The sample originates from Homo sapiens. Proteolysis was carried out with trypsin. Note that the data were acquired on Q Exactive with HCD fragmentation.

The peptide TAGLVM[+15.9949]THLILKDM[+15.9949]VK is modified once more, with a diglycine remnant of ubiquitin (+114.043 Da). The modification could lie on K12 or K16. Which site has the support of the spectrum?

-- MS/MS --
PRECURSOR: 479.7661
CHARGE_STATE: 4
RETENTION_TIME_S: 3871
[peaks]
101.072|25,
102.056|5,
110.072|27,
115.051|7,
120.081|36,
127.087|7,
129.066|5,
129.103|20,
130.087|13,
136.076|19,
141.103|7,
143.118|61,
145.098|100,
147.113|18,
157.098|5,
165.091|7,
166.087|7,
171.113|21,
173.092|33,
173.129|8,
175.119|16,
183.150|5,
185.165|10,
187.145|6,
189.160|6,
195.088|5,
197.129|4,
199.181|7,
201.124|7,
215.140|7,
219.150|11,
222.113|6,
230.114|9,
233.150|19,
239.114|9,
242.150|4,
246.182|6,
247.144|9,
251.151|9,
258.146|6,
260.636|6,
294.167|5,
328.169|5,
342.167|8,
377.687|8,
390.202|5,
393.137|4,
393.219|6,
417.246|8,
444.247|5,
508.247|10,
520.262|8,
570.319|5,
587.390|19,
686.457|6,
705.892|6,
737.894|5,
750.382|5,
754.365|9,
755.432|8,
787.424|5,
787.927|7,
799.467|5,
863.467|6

The site that agrees with y1 at 147.113, y2 at 246.182 and y4 at 508.247 is K12 and not K16. The modification sits at K12, so the peptide is TAGLVM[+15.9949]THLILK[+114.0429]DM[+15.9949]VK.

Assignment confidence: high, 99%
Peak assignments:
ion	m/z
immonium H	110.07
y1-H2O	129.10
y1-NH3	130.09
a2	145.10
y1	147.11
b2	173.09
b3	230.11
int AGL	242.15
y2	246.18
y3	393.22
y4-CH4SO	444.25
y4	508.25
y11-CH4SO++	705.89
y11++	737.89
y5	750.38
y12-CH4SO++	755.43
y12++	787.42
y12++ isotope	787.93
y6-CH4SO	799.47
y6	863.47